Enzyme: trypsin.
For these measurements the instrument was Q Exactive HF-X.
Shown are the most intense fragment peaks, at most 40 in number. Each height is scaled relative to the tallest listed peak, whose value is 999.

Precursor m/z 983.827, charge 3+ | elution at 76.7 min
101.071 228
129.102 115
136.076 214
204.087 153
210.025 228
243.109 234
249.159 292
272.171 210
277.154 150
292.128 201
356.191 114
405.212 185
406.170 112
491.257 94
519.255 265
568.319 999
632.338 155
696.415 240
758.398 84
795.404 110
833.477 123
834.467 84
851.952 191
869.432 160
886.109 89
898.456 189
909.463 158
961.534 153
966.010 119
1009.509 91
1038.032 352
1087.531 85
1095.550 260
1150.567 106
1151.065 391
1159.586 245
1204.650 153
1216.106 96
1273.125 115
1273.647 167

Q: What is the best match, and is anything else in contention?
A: IYQNIQDGSLDLNAAESGVQHKPAQPR
Confidence: secure, 99%
Competing matches: none close

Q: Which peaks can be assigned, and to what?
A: {"y5": 568.319, "y22-NH3 2+": 1151.065, "y20 2+": 1038.032, "a2": 249.159, "b4": 519.255, "y21 2+": 1095.550, "y22 2+": 1159.586, "y6": 696.415, "int(QN)": 243.109, "imm. Q": 101.071, "imm. Y": 136.076, "y2": 272.171, "int(YQ)": 292.128, "y16 2+": 851.952, "b3": 405.212, "y17 2+": 909.463, "b5": 632.338, "y8": 961.534, "y11": 1204.650, "b2": 277.154, "y7": 833.477, "y18 2+": 966.010, "y24 2+": 1273.125, "int(QNI)": 356.191, "int(YQN)": 406.170, "y15 2+": 795.404, "y22-H2O 2+": 1150.567, "y23 2+": 1216.106, "a4": 491.257, "y19 2+": 1009.509}

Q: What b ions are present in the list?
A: b2, b3, b4 and b5.

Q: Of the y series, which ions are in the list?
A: y2, y5, y6, y7, y8, y11, y15, y16, y17, y18, y19, y20, y21, y22, y23 and y24.

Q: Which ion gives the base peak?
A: m/z 568.319 = y5; the last 5 residues (PAQPR), charge 1+.

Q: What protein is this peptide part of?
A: Ras-related protein Rab-14 (DPMN_145838, A0A9D4F6T5, Dreissena polymorpha), residues 153 to 179.